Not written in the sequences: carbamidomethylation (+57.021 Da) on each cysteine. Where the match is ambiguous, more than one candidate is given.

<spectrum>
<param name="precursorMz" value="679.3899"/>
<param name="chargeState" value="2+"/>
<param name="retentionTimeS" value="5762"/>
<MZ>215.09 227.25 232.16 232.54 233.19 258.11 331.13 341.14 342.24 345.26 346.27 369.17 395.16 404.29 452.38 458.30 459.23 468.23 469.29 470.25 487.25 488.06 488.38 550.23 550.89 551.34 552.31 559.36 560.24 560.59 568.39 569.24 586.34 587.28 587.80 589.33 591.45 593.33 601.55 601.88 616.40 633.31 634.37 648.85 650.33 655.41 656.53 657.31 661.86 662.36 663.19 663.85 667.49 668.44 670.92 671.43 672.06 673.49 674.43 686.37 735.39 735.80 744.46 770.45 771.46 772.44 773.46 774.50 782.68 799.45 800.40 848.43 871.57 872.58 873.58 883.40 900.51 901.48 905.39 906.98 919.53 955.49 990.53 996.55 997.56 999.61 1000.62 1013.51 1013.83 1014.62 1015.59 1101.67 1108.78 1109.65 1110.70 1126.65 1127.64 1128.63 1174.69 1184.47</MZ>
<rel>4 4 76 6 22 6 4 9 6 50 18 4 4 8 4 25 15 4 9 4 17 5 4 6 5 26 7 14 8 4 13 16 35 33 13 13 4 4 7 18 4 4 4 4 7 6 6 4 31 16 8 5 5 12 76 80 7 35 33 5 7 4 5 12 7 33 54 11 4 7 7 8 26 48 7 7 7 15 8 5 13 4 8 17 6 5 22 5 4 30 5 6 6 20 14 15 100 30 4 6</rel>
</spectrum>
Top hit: GVTTQVVNTILGR (confidence 99%)
Formula: C58H104N18O19; Precursor error: -5.3 ppm; Measured neutral mass: 1356.765 Da; Order not fixed by the main ion series: G1-T3, G12-R13
Interpreted peaks: y2 at 232.16 | y3 at 345.26 | y6 at 673.49 | b6 at 586.34 | y7 at 772.44 | y8 at 871.57 | y4 at 458.30 | b11-NH3 at 1109.65 | b10-NH3 at 996.55 | b5 at 487.25 | b6-NH3 at 569.24 | b11 at 1126.65 | b11-NH3 isotope at 1110.70 | y5 at 559.36 | b6-H2O at 568.39 | b7-NH3 at 668.44 | b4-H2O at 341.14 | b5-H2O at 469.29 | b8 at 799.45 | b9 at 900.51 | b9-NH3 at 883.40 | y6-H2O at 655.41 | b10-NH3 isotope at 997.56 | b3 at 258.11 | b10 at 1013.51 | y9 at 999.61 | b5 isotope at 488.06 | y10++ at 550.89 | y2-NH3 at 215.09 | a4 at 331.13

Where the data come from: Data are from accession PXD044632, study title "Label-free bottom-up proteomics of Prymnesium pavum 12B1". The sample material stems from Prymnesium parvum. The sample: strain: 12B1; material: lyophilized cell pellet; extract: tryptic peptides (urea/SDS lysate). Digested with trypsin. Note that the data were acquired on Orbitrap Fusion with CID fragmentation. Fragment tolerance: 0.5 m/z.